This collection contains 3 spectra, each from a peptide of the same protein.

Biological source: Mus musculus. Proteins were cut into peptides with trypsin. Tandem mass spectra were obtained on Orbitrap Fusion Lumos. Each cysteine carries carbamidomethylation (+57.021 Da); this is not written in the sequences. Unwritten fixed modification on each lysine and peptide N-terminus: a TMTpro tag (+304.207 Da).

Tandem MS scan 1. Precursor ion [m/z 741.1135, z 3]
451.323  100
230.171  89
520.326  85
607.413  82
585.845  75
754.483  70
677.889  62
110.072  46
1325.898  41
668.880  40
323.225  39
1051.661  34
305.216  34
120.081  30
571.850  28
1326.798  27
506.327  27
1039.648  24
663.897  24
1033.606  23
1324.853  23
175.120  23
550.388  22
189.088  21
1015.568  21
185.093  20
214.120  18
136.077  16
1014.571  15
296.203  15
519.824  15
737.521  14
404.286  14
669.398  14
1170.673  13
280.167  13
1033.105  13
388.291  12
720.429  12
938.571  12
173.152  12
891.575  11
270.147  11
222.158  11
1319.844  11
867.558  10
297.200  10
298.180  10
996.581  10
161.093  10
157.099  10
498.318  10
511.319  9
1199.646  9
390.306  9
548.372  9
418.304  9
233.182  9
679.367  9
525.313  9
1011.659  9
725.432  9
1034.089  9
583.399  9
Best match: KSGGTMPSIFGVK (confidence 99%)
Assigned peaks: imm F (120.081); GV internal (157.099); PS internal (185.093); PSI-H2O internal (280.167); PSI internal (298.180); whole tag (305.216); y1 (451.323); b5-H2O^2 (511.319); b5^2 (520.326); y2 (550.388); b6^2 (585.845); y3 (607.413); b8-H2O^2 (668.880); b8^2 (677.889); b9-H2O^2 (725.432); b1 (737.521); y4 (754.483); y5 (867.558); b5 (1039.648); y7 (1051.661)

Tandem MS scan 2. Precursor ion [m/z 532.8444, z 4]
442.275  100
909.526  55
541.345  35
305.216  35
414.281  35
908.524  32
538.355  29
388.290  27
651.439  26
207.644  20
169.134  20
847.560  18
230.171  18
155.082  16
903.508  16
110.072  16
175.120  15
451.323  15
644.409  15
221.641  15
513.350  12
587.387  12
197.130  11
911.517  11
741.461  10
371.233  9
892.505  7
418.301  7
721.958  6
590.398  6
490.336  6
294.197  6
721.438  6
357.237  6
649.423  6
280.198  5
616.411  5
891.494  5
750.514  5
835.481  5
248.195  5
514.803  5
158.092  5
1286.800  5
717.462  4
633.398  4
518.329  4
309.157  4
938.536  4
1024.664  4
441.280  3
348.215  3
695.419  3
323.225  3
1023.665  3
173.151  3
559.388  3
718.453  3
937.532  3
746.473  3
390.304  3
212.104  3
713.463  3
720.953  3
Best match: HVPGPGKPVLSK (confidence 99%)
Assigned peaks: imm H (110.072); GPG internal (212.104); b1^2 (221.641); whole tag (305.216); PGPG internal (309.157); b4^2 (348.215); a1 (414.281); b1 (442.275); y1 (451.323); a2 (513.350); y2 (538.355); b2 (541.345); PGK internal (587.387); GPGK internal (644.409); y3 (651.439); b4 (695.419); PGPGK internal (741.461); y4 (750.514); y5 (847.560)

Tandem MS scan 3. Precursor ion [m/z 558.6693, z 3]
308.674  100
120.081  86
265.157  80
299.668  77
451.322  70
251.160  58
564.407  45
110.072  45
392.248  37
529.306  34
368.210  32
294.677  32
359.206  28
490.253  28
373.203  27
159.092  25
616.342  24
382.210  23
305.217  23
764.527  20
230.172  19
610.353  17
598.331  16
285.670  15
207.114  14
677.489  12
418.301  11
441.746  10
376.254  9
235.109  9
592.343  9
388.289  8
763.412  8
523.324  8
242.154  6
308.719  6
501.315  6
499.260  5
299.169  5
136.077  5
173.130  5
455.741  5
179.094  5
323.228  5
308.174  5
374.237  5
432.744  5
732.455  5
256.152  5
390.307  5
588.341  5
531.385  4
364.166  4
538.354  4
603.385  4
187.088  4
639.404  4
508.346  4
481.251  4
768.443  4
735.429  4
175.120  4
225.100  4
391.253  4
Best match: SHSFFSLLK (confidence 99%)
Assigned peaks: imm H (110.072); imm F (120.081); SF-CO internal (207.114); HS internal (225.100); SF internal (235.109); b2-H2O^2 (256.152); b2^2 (265.157); b3-H2O^2 (299.668); whole tag (305.217); b3^2 (308.674); b4-H2O^2 (373.203); b4^2 (382.210); b1 (392.248); y1 (451.322); b5^2 (455.741); b6-H2O^2 (490.253); b6^2 (499.260); a2 (501.315); b2 (529.306); y2 (564.407); a3 (588.341); b3-H2O (598.331); b3 (616.342); y3 (677.489); b4 (763.412); y4 (764.527)

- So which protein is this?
  APC membrane recruitment protein 2 (Amer2, Q8CCJ4).

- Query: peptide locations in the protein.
  KSGGTMPSIFGVK (70-82), SHSFFSLLK (152-160), HVPGPGKPVLSK (400-411).

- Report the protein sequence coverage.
  34 of 672 amino acid residues (5%).